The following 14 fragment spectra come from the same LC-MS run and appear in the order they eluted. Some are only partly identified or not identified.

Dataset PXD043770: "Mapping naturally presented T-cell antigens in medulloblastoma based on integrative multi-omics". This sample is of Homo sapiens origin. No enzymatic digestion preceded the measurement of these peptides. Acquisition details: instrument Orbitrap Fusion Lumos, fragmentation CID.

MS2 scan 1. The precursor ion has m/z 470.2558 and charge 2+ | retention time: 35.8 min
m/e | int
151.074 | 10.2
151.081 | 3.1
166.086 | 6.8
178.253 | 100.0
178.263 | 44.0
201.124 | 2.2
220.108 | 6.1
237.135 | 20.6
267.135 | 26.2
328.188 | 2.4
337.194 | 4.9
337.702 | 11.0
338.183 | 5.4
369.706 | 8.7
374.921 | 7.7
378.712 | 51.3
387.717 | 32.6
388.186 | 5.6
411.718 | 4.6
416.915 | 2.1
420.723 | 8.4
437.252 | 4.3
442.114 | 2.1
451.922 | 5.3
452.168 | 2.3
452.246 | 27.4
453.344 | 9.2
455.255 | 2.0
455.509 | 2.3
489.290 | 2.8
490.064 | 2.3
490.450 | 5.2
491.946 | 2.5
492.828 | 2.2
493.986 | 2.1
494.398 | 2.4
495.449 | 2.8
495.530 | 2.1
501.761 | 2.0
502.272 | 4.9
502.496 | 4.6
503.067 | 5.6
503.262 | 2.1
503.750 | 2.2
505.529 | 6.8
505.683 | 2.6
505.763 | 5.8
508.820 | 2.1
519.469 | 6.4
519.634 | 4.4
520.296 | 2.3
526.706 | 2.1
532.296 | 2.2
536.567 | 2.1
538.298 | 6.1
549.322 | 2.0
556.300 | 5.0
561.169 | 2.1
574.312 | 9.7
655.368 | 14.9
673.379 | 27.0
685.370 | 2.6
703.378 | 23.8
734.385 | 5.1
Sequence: VHTVHVTF
Posterior probability: 99%
Mods: none | Molecular formula: C44H66N12O11 | Share of listed intensity explained: 43% | Protein match: Filamin-A (FLNA, P21333) | Taxon: Homo sapiens | Observed mass: 938.497 Da
Interpreted peaks: y1+ at 166.086, y2+ at 267.135, y4+ at 503.262, y6+ at 703.378, y7++ at 420.723, b2+ at 237.135, b3+ at 338.183, b4+ at 437.252, b5+ at 574.312, b6+ at 673.379, b6++ at 337.194, b7++ at 387.717, y6-H2O+ at 685.370, y7-H2O++ at 411.718, b5-H2O+ at 556.300, b6-H2O+ at 655.368, b6-H2O++ at 328.188, b7-H2O++ at 378.712, internal-TV at 201.124

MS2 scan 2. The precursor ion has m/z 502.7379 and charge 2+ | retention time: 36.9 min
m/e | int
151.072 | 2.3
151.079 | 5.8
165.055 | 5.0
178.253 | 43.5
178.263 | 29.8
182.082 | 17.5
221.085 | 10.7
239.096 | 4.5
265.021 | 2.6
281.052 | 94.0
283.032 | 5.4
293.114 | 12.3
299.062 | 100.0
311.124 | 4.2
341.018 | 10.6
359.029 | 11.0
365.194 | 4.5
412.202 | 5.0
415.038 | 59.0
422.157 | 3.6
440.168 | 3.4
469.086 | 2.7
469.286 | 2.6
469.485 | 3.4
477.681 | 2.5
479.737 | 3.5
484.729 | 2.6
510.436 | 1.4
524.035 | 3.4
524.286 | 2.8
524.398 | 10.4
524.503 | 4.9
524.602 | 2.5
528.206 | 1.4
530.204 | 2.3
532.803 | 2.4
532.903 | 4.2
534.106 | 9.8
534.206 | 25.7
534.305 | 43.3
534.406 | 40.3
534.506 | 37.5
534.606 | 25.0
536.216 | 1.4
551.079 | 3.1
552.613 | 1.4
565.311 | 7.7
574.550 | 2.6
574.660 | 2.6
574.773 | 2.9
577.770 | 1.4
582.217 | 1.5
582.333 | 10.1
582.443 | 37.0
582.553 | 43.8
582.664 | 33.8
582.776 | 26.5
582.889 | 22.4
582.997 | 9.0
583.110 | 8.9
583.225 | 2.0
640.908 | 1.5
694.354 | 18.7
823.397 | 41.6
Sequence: GHAVSIEEY
Posterior probability: 90%
Mods: none | Molecular formula: C44H65N11O16 | Share of listed intensity explained: 12% | Protein match: Zinc finger E-box-binding homeobox 2 (ZEB2, O60315) | Taxon: Homo sapiens | Observed mass: 1003.461 Da
Interpreted peaks: y1+ at 182.082, y2+ at 311.124, y3+ at 440.168, b4+ at 365.194, b6+ at 565.311, b7+ at 694.354, b8+ at 823.397, b8++ at 412.202, y2-H2O+ at 293.114, y3-H2O+ at 422.157

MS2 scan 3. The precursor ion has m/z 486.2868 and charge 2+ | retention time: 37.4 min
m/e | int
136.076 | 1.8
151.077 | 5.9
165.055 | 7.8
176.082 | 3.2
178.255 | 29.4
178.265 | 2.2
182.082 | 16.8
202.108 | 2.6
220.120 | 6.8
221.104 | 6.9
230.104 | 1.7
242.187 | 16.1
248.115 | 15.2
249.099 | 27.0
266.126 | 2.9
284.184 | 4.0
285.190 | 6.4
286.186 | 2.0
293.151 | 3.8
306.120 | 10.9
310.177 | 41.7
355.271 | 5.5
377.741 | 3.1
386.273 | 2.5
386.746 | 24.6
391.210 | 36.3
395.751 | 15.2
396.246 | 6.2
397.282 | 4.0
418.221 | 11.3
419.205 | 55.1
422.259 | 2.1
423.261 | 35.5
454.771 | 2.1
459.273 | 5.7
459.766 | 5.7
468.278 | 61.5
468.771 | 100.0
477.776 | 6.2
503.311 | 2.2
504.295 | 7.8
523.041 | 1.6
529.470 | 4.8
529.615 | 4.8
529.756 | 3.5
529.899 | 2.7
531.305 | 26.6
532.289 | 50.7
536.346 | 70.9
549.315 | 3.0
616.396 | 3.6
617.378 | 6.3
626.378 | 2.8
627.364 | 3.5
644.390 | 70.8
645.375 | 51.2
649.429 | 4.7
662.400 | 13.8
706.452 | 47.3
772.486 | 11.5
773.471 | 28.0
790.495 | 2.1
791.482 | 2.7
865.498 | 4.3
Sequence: QHGIILKY
Posterior probability: 99%
Mods: none | Molecular formula: C46H74N12O11 | Share of listed intensity explained: 66% | Protein match: ADP-ribosylation factor-like protein 6-interacting protein 1 (ARL6IP1, Q15041) | Taxon: Homo sapiens | Observed mass: 970.559 Da
Interpreted peaks: y1+ at 182.082, y2+ at 310.177, y3+ at 423.261, y4+ at 536.346, y5+ at 649.429, y6+ at 706.452, y7++ at 422.259, b2+ at 266.126, b5+ at 549.315, b6+ at 662.400, b7+ at 790.495, b7++ at 395.751, y2-NH3+ at 293.151, b2-H2O+ at 248.115, b2-NH3+ at 249.099, b3-NH3+ at 306.120, b4-H2O+ at 418.221, b4-NH3+ at 419.205, b5-H2O+ at 531.305, b5-NH3+ at 532.289, b6-H2O+ at 644.390, b6-NH3+ at 645.375, b7-H2O+ at 772.486, b7-NH3+ at 773.471, b7-H2O++ at 386.746, parent-NH3++ at 477.776, internal-LK at 242.187, internal-ILK at 355.271, internal-GIIL at 397.282, imm Y at 136.076

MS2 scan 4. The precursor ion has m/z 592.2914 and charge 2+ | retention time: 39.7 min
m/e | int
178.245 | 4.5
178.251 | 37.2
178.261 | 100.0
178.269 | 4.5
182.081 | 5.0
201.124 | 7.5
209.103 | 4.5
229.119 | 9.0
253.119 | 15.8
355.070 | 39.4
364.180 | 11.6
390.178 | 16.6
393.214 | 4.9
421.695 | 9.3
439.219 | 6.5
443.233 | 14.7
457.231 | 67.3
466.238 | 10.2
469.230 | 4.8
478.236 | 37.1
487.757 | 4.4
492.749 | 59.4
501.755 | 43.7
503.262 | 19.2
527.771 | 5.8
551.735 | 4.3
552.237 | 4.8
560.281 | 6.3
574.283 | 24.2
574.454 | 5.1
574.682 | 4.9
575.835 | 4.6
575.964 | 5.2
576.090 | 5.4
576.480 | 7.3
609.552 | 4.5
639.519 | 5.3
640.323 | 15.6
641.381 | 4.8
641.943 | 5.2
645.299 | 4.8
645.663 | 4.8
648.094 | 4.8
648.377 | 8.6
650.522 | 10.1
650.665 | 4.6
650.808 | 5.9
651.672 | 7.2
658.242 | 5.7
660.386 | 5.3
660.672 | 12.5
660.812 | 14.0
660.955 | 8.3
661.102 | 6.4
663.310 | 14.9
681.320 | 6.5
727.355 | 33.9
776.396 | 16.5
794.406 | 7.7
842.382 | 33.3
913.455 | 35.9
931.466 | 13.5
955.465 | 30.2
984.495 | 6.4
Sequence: EVLDSHIHAY
Posterior probability: 99%
Mods: none | Molecular formula: C53H78N14O17 | Share of listed intensity explained: 58% | Protein match: Receptor-type tyrosine-protein phosphatase zeta (PTPRZ1, P23471) | Taxon: Homo sapiens | Observed mass: 1182.568 Da
Interpreted peaks: y1+ at 182.081, y2+ at 253.119, y3+ at 390.178, y4+ at 503.262, y5+ at 640.323, y6+ at 727.355, y6++ at 364.180, y7+ at 842.382, y7++ at 421.695, y8+ at 955.465, y8++ at 478.236, y9++ at 527.771, b2+ at 229.119, b4+ at 457.231, b6+ at 681.320, b7+ at 794.406, b8+ at 931.466, b8++ at 466.238, b9++ at 501.755, y8-H2O++ at 469.230, b4-H2O+ at 439.219, b6-H2O+ at 663.310, b7-H2O+ at 776.396, b8-H2O+ at 913.455, b9-H2O+ at 984.495, b9-H2O++ at 492.749, a2+ at 201.124, internal-HA at 209.103

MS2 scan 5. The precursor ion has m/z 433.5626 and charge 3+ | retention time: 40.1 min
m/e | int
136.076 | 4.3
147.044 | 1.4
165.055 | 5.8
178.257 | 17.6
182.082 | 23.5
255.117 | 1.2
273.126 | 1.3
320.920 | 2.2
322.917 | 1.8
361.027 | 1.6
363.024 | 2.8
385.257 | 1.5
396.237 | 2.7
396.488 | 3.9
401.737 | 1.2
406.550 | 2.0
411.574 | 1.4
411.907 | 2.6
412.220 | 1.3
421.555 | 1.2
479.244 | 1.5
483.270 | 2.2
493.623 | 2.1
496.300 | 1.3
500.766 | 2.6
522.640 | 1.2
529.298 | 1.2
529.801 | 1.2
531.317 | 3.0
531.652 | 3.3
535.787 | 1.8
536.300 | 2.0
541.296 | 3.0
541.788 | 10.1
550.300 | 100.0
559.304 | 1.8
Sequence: EVLDKRYNVY
Posterior probability: 90%
Mods: none | Molecular formula: C59H91N15O18 | Share of listed intensity explained: 62% | Protein match: Serine/threonine-protein kinase PRP4 homolog (PRP4K, Q13523) | Taxon: Homo sapiens | Observed mass: 1297.666 Da
Interpreted peaks: y1+ at 182.082, y7++ at 479.244, y8++ at 535.787, b9++ at 559.304, b8-H2O++ at 500.766, b9-H2O++ at 550.300, imm Y at 136.076

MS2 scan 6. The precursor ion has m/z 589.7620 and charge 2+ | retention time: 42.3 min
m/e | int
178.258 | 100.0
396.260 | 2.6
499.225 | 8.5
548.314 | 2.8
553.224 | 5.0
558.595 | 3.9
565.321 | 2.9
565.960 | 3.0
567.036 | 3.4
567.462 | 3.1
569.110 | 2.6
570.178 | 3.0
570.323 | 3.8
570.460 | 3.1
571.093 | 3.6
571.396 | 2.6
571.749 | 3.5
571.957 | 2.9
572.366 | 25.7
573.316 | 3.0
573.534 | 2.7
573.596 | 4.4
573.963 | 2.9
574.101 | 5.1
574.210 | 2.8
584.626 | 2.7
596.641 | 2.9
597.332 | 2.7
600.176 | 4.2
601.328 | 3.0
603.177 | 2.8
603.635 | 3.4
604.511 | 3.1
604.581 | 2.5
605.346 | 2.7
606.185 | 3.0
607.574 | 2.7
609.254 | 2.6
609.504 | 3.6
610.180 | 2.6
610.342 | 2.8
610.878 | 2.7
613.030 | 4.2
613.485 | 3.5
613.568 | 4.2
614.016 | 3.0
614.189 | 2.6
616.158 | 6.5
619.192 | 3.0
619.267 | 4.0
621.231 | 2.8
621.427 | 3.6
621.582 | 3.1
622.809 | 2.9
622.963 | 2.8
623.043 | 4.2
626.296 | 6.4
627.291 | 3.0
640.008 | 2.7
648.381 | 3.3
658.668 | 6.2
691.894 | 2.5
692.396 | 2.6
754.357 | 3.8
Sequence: DHM[+15.9949]LIQNEY
Posterior probability: 45%
Other possibilities: DHM[+15.9949]IIQNEY (45%)
I/L variants: identical fragment masses.
Observed mass: 1177.509 Da
Interpreted peaks for the leading candidate: y4+ at 553.224, b5+ at 626.296, b6+ at 754.357, b8++ at 499.225

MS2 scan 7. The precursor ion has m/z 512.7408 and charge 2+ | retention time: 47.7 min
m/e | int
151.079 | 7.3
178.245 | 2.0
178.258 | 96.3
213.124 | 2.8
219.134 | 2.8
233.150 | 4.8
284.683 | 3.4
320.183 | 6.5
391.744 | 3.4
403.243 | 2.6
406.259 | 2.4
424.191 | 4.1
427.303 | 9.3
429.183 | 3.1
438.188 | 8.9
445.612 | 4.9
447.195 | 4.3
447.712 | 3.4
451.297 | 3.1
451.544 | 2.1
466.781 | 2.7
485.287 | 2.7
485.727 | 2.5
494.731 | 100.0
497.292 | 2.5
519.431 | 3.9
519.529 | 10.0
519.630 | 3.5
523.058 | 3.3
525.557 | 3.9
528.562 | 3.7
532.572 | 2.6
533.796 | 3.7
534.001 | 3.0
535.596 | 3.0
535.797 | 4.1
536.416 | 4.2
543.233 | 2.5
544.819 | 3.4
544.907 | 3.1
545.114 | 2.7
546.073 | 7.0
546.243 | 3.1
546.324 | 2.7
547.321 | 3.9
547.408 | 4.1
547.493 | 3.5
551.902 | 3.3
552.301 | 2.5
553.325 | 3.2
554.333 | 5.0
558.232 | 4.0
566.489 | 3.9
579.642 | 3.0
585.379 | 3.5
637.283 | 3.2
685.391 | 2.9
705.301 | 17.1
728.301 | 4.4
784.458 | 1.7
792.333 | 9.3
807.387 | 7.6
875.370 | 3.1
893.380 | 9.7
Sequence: GHYEAFSTL
Posterior probability: 90%
Mods: none | Molecular formula: C47H65N11O15 | Share of listed intensity explained: 15% | Protein match: Chondroitin sulfate proteoglycan 4 (CSPG4, Q6UVK1) | Taxon: Homo sapiens | Observed mass: 1023.467 Da
Interpreted peaks: y2+ at 233.150, y3+ at 320.183, b5+ at 558.232, b6+ at 705.301, b7+ at 792.333, b8+ at 893.380, b8++ at 447.195, b8-H2O+ at 875.370, b8-H2O++ at 438.188

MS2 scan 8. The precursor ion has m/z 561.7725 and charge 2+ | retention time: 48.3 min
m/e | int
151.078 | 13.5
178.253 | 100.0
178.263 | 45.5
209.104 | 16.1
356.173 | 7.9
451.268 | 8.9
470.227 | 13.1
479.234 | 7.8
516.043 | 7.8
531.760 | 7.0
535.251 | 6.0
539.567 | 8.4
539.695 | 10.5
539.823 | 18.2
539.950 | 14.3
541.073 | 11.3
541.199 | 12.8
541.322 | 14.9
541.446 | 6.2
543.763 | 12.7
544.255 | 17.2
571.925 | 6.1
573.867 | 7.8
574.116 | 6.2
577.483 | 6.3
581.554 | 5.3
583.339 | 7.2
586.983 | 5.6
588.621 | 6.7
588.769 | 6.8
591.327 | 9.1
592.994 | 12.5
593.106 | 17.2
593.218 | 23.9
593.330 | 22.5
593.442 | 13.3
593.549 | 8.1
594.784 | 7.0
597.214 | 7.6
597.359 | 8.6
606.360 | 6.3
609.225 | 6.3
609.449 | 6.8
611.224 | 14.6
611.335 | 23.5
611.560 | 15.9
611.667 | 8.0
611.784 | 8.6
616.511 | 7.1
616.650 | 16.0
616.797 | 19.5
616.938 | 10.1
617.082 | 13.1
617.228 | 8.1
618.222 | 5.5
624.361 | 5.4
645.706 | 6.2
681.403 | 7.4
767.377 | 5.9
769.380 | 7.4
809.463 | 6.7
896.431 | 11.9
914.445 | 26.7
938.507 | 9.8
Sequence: AHFYLHTSF
Posterior probability: 90%
Mods: none | Molecular formula: C55H71N13O13 | Share of listed intensity explained: 12% | Protein match: Carbohydrate sulfotransferase 12 (CHST12, Q9NRB3) | Taxon: Homo sapiens | Observed mass: 1121.530 Da
Interpreted peaks: y6+ at 767.377, y7+ at 914.445, b2+ at 209.104, b3+ at 356.173, b6+ at 769.380, b8++ at 479.234, y7-H2O+ at 896.431, b8-H2O++ at 470.227

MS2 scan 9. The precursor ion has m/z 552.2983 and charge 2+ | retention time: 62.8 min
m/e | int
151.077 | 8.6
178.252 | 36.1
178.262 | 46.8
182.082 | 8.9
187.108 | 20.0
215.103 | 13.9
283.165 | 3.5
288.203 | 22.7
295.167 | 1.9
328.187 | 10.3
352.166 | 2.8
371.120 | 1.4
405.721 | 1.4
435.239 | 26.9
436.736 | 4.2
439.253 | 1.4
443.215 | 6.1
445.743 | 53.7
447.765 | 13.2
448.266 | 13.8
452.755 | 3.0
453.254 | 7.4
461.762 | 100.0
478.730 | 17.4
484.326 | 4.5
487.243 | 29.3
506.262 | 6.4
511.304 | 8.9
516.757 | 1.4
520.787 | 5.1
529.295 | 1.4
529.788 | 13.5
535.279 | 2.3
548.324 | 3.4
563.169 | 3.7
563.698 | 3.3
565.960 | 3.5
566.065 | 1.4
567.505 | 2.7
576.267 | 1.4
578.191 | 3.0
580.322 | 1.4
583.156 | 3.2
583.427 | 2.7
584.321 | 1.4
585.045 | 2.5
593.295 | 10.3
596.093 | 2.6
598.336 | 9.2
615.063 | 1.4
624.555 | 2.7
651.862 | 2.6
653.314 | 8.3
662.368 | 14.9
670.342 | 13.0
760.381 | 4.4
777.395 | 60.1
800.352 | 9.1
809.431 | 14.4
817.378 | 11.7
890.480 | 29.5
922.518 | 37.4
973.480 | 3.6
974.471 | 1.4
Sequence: IHFISPNIY
Posterior probability: 99%
Mods: none | Molecular formula: C54H78N12O13 | Share of listed intensity explained: 32% | Protein match: Proteasome subunit beta type-7 (PSMB7, Q99436) | Taxon: Homo sapiens | Observed mass: 1102.582 Da
Interpreted peaks: y1+ at 182.082, y2+ at 295.167, y4+ at 506.262, y5+ at 593.295, b4+ at 511.304, b5+ at 598.336, b7+ at 809.431, b8+ at 922.518, b8++ at 461.762, y5-NH3+ at 576.267, y8-NH3+ at 973.480, y8-NH3++ at 487.243, b5-H2O+ at 580.322, b8-H2O++ at 452.755, b8-NH3++ at 453.254
Probable co-eluting peptide: DVIDNIM[+15.9949]RL [z=2] - b2+ at 215.103, y2+ at 288.203, b3+ at 328.187, y3+ at 435.239, b4+ at 443.215, y4+ at 548.324, y5+ at 662.368, b6+ at 670.342, y6+ at 777.395, b7+ at 817.378, y7+ at 890.480

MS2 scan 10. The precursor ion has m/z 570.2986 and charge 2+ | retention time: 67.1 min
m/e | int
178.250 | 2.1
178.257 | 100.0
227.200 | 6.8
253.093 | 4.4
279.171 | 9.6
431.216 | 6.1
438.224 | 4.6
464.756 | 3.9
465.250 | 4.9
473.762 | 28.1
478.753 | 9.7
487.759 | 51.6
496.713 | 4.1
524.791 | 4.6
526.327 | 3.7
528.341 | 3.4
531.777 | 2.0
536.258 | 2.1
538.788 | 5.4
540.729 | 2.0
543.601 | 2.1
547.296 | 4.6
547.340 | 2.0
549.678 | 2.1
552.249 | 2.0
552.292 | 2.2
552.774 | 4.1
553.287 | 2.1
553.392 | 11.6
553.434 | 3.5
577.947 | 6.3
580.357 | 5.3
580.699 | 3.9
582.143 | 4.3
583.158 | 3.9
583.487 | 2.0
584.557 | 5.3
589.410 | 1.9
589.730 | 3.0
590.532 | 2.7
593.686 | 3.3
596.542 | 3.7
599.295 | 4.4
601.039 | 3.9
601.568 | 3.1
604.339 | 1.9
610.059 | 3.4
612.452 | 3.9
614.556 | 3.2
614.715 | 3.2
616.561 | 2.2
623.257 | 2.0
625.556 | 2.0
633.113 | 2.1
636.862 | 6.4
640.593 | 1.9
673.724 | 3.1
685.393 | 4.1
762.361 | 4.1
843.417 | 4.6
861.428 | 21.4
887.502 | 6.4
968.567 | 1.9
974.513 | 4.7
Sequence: DHKAFYVLF
Posterior probability: 99%
Mods: none | Molecular formula: C57H78N12O13 | Share of listed intensity explained: 29% | Protein match: Rho guanine nucleotide exchange factor 1 (ARHGEF1, Q92888) | Taxon: Homo sapiens | Observed mass: 1138.583 Da
Interpreted peaks: y2+ at 279.171, y7+ at 887.502, b2+ at 253.093, b5+ at 599.295, b6+ at 762.361, b7+ at 861.428, b7++ at 431.216, b8+ at 974.513, b8++ at 487.759, b7-H2O+ at 843.417, b8-H2O++ at 478.753

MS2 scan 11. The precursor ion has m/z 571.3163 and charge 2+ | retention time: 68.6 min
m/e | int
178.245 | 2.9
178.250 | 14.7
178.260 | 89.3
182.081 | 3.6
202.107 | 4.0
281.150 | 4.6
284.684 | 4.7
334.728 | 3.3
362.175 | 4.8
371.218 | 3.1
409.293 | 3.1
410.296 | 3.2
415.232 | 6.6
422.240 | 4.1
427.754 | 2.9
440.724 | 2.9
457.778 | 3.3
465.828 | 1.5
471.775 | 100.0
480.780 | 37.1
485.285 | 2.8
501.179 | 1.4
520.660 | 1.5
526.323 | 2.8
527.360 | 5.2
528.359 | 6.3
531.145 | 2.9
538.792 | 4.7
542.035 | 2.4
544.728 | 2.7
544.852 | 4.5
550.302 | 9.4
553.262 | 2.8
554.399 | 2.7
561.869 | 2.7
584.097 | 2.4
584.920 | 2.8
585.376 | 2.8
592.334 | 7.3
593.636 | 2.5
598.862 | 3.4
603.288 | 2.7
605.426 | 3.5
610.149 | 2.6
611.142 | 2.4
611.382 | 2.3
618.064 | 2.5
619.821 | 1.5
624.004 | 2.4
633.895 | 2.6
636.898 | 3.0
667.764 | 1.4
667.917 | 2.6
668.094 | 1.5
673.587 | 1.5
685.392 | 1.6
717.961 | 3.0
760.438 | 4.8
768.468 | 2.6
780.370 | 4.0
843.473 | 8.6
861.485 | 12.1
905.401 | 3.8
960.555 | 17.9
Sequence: GHIELPLTVY
Posterior probability: 90%
Mods: none | Molecular formula: C54H84N12O15 | Share of listed intensity explained: 45% | Protein match: DNA-directed RNA polymerase I subunit RPA1 (POLR1A, O95602) | Taxon: Homo sapiens | Observed mass: 1140.618 Da
Interpreted peaks: y1+ at 182.081, y2+ at 281.150, y5+ at 592.334, b5+ at 550.302, b7+ at 760.438, b8+ at 861.485, b9+ at 960.555, b9++ at 480.780, b8-H2O+ at 843.473, b8-H2O++ at 422.240, b9-H2O++ at 471.775

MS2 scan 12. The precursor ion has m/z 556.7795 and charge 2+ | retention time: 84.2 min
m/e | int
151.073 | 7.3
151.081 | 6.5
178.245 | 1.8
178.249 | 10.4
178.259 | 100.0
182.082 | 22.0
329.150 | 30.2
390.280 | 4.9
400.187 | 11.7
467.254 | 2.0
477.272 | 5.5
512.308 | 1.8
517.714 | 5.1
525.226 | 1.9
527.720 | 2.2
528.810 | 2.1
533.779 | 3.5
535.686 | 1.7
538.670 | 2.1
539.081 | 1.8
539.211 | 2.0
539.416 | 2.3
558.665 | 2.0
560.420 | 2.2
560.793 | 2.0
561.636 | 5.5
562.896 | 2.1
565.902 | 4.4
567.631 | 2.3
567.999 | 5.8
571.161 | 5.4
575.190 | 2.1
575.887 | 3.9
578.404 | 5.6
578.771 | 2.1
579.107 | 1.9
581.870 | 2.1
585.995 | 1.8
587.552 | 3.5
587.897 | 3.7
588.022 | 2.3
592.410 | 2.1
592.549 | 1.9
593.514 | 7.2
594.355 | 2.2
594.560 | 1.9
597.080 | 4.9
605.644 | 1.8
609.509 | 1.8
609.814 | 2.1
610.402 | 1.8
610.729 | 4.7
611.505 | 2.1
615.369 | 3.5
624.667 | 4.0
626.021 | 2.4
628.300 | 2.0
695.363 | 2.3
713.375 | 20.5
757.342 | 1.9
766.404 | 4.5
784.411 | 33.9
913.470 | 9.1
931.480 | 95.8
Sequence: EIIEDLAFY
Posterior probability: 99%
Mods: none | Molecular formula: C53H77N9O17 | Share of listed intensity explained: 47% | Protein match: Transportin-3 (TNPO3, Q9Y5L0) | Taxon: Homo sapiens | Observed mass: 1111.544 Da
Interpreted peaks: y1+ at 182.082, y2+ at 329.150, y3+ at 400.187, y5+ at 628.300, y6+ at 757.342, b6+ at 713.375, b7+ at 784.411, b8+ at 931.480, b4-H2O+ at 467.254, b6-H2O+ at 695.363, b7-H2O+ at 766.404, b8-H2O+ at 913.470

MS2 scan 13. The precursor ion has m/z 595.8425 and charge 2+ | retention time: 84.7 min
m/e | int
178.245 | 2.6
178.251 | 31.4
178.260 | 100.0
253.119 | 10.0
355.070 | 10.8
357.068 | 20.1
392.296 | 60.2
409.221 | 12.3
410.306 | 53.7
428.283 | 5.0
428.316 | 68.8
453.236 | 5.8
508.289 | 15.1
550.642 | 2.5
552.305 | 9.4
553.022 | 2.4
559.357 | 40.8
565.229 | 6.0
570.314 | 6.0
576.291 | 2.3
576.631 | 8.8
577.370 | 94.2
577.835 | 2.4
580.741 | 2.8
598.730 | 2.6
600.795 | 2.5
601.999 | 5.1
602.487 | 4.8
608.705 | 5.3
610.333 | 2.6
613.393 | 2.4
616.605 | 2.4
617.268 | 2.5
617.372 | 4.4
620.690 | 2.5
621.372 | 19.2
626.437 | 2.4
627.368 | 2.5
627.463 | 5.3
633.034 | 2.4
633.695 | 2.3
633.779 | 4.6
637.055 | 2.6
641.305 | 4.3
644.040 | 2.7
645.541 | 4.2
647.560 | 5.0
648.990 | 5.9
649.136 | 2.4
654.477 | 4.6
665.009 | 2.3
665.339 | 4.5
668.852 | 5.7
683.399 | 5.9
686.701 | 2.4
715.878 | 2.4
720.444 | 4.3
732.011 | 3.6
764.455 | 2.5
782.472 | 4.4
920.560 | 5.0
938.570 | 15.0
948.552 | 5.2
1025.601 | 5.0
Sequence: EILDVIVRSF
Posterior probability: 99%
Mods: none | Molecular formula: C55H91N13O16 | Share of listed intensity explained: 17% | Protein match: Isoleucine--tRNA ligase, mitochondrial (IARS2, Q9NSE4) | Taxon: Homo sapiens | Observed mass: 1189.670 Da
Interpreted peaks: y2+ at 253.119, y3+ at 409.221, y4+ at 508.289, y5+ at 621.372, y6+ at 720.444, y8+ at 948.552, b5+ at 570.314, b6+ at 683.399, b7+ at 782.472, b8+ at 938.570, b9+ at 1025.601, b4-H2O+ at 453.236, b5-H2O+ at 552.305, b7-H2O+ at 764.455, b8-H2O+ at 920.560

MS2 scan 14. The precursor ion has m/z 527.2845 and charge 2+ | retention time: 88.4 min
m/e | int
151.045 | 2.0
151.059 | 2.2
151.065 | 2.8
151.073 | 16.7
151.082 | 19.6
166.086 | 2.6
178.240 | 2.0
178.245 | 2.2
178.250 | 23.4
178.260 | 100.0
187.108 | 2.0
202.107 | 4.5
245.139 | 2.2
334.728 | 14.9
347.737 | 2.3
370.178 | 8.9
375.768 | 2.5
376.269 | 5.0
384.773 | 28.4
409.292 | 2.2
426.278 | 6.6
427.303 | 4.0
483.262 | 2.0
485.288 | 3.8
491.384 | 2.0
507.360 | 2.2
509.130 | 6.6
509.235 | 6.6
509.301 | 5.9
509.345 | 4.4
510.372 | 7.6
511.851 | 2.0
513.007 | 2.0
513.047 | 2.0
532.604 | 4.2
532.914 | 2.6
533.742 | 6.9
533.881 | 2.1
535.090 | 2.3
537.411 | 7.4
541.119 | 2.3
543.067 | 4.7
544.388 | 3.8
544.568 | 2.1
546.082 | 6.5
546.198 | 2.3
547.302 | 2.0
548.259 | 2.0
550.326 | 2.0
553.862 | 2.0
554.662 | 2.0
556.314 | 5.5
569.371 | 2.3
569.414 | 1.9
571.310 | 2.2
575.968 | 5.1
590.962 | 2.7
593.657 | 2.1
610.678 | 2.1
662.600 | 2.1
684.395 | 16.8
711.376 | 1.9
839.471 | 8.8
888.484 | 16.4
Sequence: DVKDLIGFF
Posterior probability: 90%
Mods: none | Molecular formula: C51H76N10O14 | Share of listed intensity explained: 14% | Protein match: Membrane-bound transcription factor site-2 protease (MBTPS2, O43462) | Taxon: Homo sapiens | Observed mass: 1052.554 Da
Interpreted peaks: y1+ at 166.086, y3+ at 370.178, y4+ at 483.262, y6+ at 711.376, y7+ at 839.471, b5+ at 571.310, b6+ at 684.395, b8+ at 888.484, a2+ at 187.108